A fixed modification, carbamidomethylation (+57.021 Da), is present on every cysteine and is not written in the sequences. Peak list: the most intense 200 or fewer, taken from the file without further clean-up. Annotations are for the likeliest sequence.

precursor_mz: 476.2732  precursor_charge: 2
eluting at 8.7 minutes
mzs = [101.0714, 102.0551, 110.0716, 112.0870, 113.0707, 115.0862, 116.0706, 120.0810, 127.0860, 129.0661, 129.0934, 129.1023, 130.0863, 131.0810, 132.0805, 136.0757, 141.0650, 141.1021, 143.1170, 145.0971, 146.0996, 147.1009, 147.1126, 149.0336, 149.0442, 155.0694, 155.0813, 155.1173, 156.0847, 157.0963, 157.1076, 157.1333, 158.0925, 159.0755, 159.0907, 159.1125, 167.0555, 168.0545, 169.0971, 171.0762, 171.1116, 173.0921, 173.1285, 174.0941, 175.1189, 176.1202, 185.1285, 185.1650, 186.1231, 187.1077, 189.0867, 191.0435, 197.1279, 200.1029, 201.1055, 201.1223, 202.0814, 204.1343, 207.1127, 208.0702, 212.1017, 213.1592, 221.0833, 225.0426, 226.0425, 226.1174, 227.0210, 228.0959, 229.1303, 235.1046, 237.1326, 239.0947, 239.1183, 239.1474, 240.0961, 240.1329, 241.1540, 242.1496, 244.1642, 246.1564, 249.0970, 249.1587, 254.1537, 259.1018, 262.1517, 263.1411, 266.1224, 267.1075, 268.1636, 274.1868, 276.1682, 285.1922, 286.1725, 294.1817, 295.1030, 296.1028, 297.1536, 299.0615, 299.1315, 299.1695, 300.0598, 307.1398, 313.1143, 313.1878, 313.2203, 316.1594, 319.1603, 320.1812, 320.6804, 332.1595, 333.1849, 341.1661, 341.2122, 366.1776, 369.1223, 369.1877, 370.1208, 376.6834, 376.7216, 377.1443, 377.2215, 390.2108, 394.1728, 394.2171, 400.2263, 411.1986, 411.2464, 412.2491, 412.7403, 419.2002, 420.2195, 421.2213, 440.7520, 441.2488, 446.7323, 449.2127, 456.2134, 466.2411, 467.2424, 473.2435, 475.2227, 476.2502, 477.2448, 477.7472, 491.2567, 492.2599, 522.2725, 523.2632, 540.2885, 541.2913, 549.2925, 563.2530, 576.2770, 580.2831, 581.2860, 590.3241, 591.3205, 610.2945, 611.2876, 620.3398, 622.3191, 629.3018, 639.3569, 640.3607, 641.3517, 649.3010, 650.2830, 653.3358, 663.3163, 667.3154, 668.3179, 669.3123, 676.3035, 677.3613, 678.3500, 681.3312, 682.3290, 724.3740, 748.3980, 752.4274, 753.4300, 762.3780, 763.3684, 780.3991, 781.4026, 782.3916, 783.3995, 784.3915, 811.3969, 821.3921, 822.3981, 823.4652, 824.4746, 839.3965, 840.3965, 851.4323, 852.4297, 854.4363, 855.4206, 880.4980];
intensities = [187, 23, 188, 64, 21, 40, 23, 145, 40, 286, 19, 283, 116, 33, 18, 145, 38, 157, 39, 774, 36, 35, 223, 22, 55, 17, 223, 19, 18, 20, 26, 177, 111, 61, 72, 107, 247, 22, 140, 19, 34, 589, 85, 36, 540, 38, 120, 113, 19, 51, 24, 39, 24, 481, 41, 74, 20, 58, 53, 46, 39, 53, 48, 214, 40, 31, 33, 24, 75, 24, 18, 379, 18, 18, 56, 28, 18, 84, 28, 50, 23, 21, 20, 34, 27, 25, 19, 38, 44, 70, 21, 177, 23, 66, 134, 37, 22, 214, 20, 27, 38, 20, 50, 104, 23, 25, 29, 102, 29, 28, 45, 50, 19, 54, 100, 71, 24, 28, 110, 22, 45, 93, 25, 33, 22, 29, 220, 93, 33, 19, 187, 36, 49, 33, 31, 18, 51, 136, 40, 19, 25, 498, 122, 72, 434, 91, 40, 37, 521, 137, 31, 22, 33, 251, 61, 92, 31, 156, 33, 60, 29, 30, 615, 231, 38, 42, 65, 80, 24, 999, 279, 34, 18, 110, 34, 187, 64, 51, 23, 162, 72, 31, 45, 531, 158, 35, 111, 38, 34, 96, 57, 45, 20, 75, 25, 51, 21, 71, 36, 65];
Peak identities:
- 175.1189: y(1)
- 274.1868: y(2)
- 411.2464: y(3)
- 540.2885: y(4)
- 639.3569: y(5)
- 320.1812: y(5)++
- 376.7216: y(6)++
- 880.4980: y(8)
- 440.7520: y(8)++
- 129.0661: b(2)
- 200.1029: b(3)
- 313.1878: b(4)
- 678.3500: b(7)
- 157.1076: y(1)-H2O
- 158.0925: y(1)-NH3
- 394.2171: y(3)-NH3
- 522.2725: y(4)-H2O
- 523.2632: y(4)-NH3
- 101.0714: a(2)
- 285.1922: a(4)
- 242.1496: int. GAL
- 366.1776: int. VEH
- 102.0551: immonium E
- 110.0716: immonium H
- 112.0870: immonium R-NH3
- 176.1202: y(1) M+1
- 201.1055: b(3) M+1
- 320.6804: y(5)++ M+1
- 377.2215: y(6)++ M+1
- 412.2491: y(3) M+1
- 541.2913: y(4) M+1
- 640.3607: y(5) M+1
Best match: AGALVEHVR
Match confidence: very strong
Chemical formula: C41H70N14O12
Monoisotopic mass: 950.5298 Da
Mass error: +2.2 ppm
Bond coverage: 8 of 8
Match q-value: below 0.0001
From protein: Flagellar associated protein (CHLRE_02g077600v5, A0A2K3E0D7)
Position in protein: 373-381
Residues whose order the peaks leave open: none

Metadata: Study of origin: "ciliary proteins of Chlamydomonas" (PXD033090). Sample source (organism): Chlamydomonas reinhardtii. The peptides result from digestion with trypsin. Instrument used: Q Exactive HF. Fragmentation used: HCD.